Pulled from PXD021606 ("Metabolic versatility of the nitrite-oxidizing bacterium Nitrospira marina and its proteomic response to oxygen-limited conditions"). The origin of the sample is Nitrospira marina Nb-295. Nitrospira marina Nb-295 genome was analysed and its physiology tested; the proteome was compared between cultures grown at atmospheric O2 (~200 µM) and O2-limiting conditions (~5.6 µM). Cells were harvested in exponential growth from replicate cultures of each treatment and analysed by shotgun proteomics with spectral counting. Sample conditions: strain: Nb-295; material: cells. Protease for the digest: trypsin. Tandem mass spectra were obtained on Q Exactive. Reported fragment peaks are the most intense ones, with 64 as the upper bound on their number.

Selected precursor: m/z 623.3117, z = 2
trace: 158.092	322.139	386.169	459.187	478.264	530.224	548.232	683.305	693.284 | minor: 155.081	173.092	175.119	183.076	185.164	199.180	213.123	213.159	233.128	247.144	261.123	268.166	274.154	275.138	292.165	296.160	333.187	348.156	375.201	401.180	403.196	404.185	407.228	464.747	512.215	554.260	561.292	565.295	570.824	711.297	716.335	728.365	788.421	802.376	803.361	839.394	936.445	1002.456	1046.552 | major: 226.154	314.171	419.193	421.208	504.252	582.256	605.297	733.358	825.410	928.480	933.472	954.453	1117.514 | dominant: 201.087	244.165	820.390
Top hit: KYEPYSAYPK (confidence 0.99)
Modified residues: none
Calculated mass: 1244.6077 Da
Precursor error: +0.9 ppm
Bond coverage: 8 of 9
Order not shown by the fragments: P9-K10
Annotated peaks:
244.165 → y2
407.228 → y3
478.264 → y4
565.295 → y5
728.365 → y6
825.410 → y7
954.453 → y8
1117.514 → y9
292.165 → b2
421.208 → b3
839.394 → b7
1002.456 → b8
226.154 → y2-H2O
936.445 → y8-H2O
274.154 → b2-H2O
275.138 → b2-NH3
403.196 → b3-H2O
404.185 → b3-NH3
322.139 → internal YSA
348.156 → internal PYS
419.193 → internal PYSA
582.256 → internal PYSAY